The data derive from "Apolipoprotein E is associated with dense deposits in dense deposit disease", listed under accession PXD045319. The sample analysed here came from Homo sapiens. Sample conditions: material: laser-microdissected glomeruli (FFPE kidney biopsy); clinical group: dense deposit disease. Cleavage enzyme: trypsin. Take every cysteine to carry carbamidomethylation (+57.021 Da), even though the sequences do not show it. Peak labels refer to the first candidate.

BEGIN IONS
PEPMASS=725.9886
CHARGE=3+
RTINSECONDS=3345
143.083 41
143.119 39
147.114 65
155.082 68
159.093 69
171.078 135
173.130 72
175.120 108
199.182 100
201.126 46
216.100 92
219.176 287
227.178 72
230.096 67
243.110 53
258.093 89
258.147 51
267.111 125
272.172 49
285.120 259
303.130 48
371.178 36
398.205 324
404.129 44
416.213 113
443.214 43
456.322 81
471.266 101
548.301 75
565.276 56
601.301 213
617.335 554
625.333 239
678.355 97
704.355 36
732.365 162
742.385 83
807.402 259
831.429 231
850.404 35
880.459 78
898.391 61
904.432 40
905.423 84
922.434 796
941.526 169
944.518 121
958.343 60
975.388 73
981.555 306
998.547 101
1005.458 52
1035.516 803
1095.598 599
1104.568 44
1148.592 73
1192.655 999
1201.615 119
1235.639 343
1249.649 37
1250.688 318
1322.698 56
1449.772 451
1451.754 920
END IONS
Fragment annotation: nothing assigned
Candidates, best first: unknown
Neutral mass: 2174.944 Da